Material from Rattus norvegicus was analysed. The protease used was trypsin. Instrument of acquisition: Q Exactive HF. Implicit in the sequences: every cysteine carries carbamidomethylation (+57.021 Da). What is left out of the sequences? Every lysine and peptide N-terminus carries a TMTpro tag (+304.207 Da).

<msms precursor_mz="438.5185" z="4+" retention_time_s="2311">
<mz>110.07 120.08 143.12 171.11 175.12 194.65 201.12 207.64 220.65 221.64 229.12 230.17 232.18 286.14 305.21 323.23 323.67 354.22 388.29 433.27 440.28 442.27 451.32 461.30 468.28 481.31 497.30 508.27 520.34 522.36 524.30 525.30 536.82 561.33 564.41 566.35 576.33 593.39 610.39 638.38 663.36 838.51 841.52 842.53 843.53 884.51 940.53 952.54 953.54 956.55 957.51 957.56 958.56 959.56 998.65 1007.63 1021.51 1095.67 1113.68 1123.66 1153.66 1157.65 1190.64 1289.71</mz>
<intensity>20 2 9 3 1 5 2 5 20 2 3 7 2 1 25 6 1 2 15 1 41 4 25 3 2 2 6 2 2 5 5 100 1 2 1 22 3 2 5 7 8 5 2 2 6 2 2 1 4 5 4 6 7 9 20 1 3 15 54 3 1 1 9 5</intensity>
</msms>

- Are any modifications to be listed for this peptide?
  None.

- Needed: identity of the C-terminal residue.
  K, lysine.

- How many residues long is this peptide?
  Length: 7 residues.

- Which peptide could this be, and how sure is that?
  YGIDKDK
Certainty: near certain
Other candidates: none in contention

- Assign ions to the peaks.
  int. GI-CO	143.12
int. GI	171.11
int. ID-CO	201.12
int. ID	229.12
int. GID	286.14
whole tag	305.21
a1	440.28
y1	451.32
b1	468.28
a2	497.30
b2	525.30
y2	566.35
a3	610.39
b3	638.38
int. DKD	663.36
y3	998.65
y4-H2O	1095.67
y4	1113.68

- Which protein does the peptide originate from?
  Src substrate cortactin (Cttn, Q66HL2), residues 199 to 205 (not unique: other genes encoding it, 1).

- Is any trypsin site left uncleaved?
  1; cleavage was missed after K5.

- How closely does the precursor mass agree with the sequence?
  Theory gives m/z 438.5184; the error is then +0.1 ppm.

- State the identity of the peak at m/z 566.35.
  The signal at m/z 566.35 corresponds to y2, namely the last 2 residues (DK), charge 1+.